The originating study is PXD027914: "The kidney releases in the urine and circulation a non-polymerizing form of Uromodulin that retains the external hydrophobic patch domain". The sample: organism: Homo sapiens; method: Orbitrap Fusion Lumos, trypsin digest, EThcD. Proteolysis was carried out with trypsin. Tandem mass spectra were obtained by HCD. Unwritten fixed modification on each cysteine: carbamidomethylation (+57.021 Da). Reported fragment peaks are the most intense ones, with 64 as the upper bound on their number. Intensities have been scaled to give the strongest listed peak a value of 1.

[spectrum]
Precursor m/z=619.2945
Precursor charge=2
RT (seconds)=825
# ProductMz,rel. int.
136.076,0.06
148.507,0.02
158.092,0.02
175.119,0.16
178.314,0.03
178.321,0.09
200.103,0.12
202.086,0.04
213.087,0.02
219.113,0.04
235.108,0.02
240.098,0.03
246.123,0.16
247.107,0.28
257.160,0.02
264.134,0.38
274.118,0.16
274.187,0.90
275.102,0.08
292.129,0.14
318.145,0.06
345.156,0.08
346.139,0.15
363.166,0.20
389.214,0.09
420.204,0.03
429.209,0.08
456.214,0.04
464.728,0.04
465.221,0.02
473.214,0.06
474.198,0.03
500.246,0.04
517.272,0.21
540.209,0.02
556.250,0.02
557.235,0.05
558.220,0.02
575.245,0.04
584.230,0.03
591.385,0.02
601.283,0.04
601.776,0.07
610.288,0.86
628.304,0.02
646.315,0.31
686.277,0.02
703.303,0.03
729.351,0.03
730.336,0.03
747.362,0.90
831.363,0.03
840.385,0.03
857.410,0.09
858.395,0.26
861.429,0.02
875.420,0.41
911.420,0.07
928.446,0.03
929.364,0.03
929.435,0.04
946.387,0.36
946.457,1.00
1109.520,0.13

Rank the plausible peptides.
QYAQTEQDVR - 99%

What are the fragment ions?
y8 at 946.46, y6 at 747.36, y2 at 274.19, parent-H2O++ at 610.29, y7 at 875.42, a2 at 264.13, b8-H2O at 946.39, y5 at 646.32, y7-NH3 at 858.40, y4 at 517.27, b3 at 363.17, b2-H2O at 274.12, y1 at 175.12, b3-NH3 at 346.14, b2 at 292.13, y9 at 1109.52, int. AQ at 200.10, y3 at 389.21, y7-H2O at 857.41, b2-NH3 at 275.10, b3-H2O at 345.16, y7-H2O++ at 429.21, b4-H2O at 473.21, Imm-Y at 136.08, b5-NH3 at 575.25, y8-NH3 at 929.44, y8-H2O++ at 464.73, y4-NH3 at 500.25, y6-H2O at 729.35, b6-H2O at 703.30, b4-NH3 at 474.20, b7-H2O at 831.36, y8-H2O at 928.45, y6-NH3 at 730.34, y2-NH3 at 257.16, y5-H2O at 628.30, y8-NH3++ at 465.22, y1-NH3 at 158.09, int. YA at 235.11

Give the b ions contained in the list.
b2 and b3.